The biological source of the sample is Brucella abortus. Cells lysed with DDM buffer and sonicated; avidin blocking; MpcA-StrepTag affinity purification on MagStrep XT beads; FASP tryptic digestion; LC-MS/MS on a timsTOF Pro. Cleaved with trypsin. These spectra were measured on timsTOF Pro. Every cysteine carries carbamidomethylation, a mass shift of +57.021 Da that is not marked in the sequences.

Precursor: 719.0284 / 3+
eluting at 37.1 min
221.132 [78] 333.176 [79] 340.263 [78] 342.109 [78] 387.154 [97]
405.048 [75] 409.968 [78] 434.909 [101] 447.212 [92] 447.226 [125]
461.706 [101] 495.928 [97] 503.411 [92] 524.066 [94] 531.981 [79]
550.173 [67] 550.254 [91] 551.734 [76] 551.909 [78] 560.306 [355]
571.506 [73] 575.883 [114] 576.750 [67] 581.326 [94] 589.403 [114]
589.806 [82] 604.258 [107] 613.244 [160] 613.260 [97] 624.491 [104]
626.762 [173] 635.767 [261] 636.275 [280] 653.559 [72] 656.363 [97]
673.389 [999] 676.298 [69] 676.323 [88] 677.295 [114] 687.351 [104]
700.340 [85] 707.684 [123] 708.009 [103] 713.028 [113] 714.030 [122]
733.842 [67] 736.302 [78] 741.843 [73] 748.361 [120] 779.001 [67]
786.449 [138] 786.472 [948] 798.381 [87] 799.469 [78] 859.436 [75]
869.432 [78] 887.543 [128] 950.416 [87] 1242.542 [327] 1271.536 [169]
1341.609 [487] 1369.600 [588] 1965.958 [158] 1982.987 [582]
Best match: ATFTPHVDDGDNVIIINADK
Posterior probability: 0.90
PTMs: none
Elemental formula: C94H147N25O33
Calculated monoisotopic mass: 2154.0593 Da
Precursor error: +1.9 ppm
Intensity explained: 54%
Protein match: Large ribosomal subunit protein uL13 (rplM, Q57DW1)
Residues: 42-61
Taxon: Brucella abortus
Neutral mass: 2154.063 Da
Order taken from the database: A1-T2, F3-D8, D9-N12, A18-K20
Explained peaks:
m/z 333.176: y3
m/z 387.154: internal-VDDG
m/z 447.226: y4
m/z 560.306: y5
m/z 626.762: b12-H2O^2+
m/z 635.767: b12^2+
m/z 656.363: y6-NH3
m/z 673.389: y6
m/z 676.298: b13-H2O^2+
m/z 713.028: precursor-H2O^3+
m/z 741.843: b14^2+
m/z 786.472: y7
m/z 798.381: b15^2+
m/z 859.436: y16-NH3^2+
m/z 869.432: b8
m/z 1341.609: a13
m/z 1369.600: b13
m/z 1965.958: y18-NH3
m/z 1982.987: y18